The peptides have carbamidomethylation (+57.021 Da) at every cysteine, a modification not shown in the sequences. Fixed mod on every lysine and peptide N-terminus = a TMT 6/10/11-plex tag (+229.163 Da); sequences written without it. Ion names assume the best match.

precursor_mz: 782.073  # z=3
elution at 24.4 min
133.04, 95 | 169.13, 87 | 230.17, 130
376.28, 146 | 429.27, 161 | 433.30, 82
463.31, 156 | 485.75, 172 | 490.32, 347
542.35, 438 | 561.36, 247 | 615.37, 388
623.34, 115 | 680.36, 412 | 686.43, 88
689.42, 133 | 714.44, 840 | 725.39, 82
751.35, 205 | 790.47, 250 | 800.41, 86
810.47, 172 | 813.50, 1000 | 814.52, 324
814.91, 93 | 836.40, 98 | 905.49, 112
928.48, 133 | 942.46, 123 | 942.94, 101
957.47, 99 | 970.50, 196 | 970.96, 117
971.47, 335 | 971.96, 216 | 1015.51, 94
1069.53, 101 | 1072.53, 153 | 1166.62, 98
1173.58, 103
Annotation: 133.04 (immonium C(cam)), 230.17 (tag ion), 376.28 (y1), 463.31 (y2), 615.37 (b5), 623.34 (y3), 680.36 (y4), 714.44 (b6), 813.50 (b7), 928.48 (y6), 1015.51 (y7), 1072.53 (y8), 1173.58 (y9)
Best hit: GGTGLVVPTCTGSFTGCSK
ID confidence: 99%
Modified residues: only the fixed ones
Formula: C94[13C]8H168N24[15N]2O32S2
Calculated mass: 2343.1968 Da
Intensity explained: 45%
Backbone bonds with an ion: 11 of 18
Taxon: Chlamydomonas reinhardtii
Precursor neutral mass: 2343.197 Da
Specificity: one end was not made by the enzyme
Residues whose order the peaks leave open: G1-L5, P8-C10, F14-T15

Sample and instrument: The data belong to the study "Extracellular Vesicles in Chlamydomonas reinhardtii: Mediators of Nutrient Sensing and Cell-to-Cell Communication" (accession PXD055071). Biological source: Chlamydomonas reinhardtii. Recorded for this sample: material: extracellular vesicles from culture medium. Proteins were subjected to digestion with trypsin. Spectra were recorded on Orbitrap Fusion using HCD fragmentation.